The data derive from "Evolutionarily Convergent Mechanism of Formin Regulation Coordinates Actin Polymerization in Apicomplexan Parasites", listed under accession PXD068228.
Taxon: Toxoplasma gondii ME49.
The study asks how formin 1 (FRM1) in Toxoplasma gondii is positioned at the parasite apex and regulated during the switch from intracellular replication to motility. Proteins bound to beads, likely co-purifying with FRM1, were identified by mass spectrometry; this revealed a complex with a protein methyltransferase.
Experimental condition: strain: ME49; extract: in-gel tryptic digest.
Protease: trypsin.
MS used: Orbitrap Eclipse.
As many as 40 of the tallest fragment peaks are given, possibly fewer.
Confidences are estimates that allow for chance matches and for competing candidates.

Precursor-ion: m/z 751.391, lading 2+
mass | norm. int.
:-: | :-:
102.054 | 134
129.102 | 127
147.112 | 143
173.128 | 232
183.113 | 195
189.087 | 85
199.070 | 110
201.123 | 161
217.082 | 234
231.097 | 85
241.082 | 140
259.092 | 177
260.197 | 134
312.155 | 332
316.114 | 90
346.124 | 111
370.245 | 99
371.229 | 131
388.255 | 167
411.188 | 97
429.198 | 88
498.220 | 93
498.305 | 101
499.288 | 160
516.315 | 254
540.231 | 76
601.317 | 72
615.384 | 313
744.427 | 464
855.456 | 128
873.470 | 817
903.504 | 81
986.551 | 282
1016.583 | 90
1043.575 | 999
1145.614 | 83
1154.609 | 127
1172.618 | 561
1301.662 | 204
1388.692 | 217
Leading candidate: LSEEGLEEVQQLK
Match confidence: near certain, 99%
Alternatives: none in contention
PTMs: none; Theoretical neutral mass: 1500.7672 Da; Backbone bonds with an ion: 12 of 12; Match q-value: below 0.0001; Taxon: Toxoplasma gondii; Observed mass: 1500.767 Da; Order not fixed by the main ion series: none
Ions assigned: 1043.575 y9, 873.470 y7, 1172.618 y10, 744.427 y6, 312.155 b3-H2O, 615.384 y5, 986.551 y8, 516.315 y4, 217.082 internal-SE, 173.128 a2, 1388.692 y12, 1301.662 y11, 183.113 b2-H2O, 259.092 internal-EE, 388.255 y3, 201.123 b2, 499.288 y4-NH3, 147.112 y1, 241.082 internal-EE-H2O, 102.054 imm E, 260.197 y2, 371.229 y3-NH3, 855.456 y7-H2O, 1154.609 y10-H2O, 129.102 y1-H2O, 346.124 internal-SEE, 199.070 internal-SE-H2O, 498.305 y4-H2O, 370.245 y3-H2O, 498.220 b5-H2O, 316.114 internal-EEG, 429.198 internal-EEGL, 231.097 internal-EE-CO, 189.087 internal-SE-CO